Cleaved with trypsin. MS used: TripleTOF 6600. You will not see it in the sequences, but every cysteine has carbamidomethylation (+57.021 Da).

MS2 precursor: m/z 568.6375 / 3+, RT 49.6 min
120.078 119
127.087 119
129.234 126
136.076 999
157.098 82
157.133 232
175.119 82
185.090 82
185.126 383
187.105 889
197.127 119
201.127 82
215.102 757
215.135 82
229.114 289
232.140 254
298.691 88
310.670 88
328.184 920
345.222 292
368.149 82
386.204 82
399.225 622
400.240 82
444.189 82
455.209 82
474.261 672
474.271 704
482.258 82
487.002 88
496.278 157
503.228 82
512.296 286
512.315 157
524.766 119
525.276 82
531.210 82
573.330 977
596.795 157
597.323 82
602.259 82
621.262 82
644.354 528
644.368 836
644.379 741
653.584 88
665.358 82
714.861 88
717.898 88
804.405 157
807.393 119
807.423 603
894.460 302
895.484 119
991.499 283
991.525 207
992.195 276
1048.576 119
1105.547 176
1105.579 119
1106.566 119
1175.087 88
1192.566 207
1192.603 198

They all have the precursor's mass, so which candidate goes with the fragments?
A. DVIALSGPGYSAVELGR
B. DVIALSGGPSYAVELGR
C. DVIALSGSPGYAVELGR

Answer B: DVIALSGGPSYAVELGR. Matches (b and y ions) = 16 for A, 19 for B and 16 for C.

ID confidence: firm
Marked peaks: 136.076 Imm-Y | 573.330 y5+ | 328.184 b3+ | 187.105 a2+ | 644.368 y6+ | 215.102 b2+ | 474.271 y4+ | 399.225 b4+ | 807.423 y7+ | 644.354 y13-H2O++ | 185.126 int IA | 894.460 y8+ | 345.222 y3+ | 229.114 int VE | 232.140 y2+ | 157.133 int IA-CO | 991.525 y9+ | 1192.603 y12+ | 496.278 y9++ | 512.315 b5+ | 596.795 y12++ | 524.766 y10++ | 1048.576 y10+ | 1105.579 y11+ | 1106.566 y11+ isotope | 157.098 int PS-CO | 175.119 y1+ | 185.090 int PS | 201.127 int LS | 525.276 y10++ isotope